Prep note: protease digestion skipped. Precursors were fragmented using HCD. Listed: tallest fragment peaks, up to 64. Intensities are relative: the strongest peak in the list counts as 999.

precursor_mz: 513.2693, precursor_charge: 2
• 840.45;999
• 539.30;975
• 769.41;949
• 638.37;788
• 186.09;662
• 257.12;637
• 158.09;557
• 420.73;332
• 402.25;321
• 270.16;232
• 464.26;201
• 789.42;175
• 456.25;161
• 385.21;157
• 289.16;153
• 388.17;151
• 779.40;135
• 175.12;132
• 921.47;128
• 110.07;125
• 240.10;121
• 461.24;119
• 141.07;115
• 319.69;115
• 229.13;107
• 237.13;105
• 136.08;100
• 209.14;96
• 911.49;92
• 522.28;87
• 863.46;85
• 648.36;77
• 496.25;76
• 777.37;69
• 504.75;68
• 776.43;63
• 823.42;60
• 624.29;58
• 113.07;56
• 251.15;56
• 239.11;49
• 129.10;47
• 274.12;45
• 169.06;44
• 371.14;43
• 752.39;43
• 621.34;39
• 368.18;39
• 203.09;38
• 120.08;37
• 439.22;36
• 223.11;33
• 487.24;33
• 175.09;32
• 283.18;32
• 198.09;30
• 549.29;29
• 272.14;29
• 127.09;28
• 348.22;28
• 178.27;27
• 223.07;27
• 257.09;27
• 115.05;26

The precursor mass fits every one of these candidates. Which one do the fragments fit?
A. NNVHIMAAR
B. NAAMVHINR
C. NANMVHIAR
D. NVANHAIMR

The peptide is NAAMVHINR (B). Matched b and y ion counts: 3 for A, 18 for B, 6 for C and 3 for D.

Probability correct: 0.99
Annotated peaks: Imm-H = 110.07 | a2+ = 158.09 | b2-NH3+ = 169.06 | internal AM-CO = 175.09 | y1+ = 175.12 | b2+ = 186.09 | internal AM = 203.09 | internal VH-CO = 209.14 | a3+ = 229.13 | internal VH = 237.13 | b3-H2O+ = 239.11 | b3-NH3+ = 240.10 | internal HI = 251.15 | b3+ = 257.12 | y4++ = 270.16 | y2-NH3+ = 272.14 | internal AAM = 274.12 | y2+ = 289.16 | y5++ = 319.69 | internal MVH = 368.18 | b4-NH3+ = 371.14 | y6++ = 385.21 | b4+ = 388.17 | y3+ = 402.25 | y7++ = 420.73 | internal AMVH = 439.22 | y8++ = 456.25 | internal VHIN = 464.26 | b5+ = 487.24 | precursor-NH3++ = 504.75 | y4-NH3+ = 522.28 | y4+ = 539.30 | y5-NH3+ = 621.34 | b6+ = 624.29 | y5+ = 638.37 | y6-NH3+ = 752.39 | y6+ = 769.41 | y7-NH3+ = 823.42 | y7+ = 840.45 | y8+ = 911.49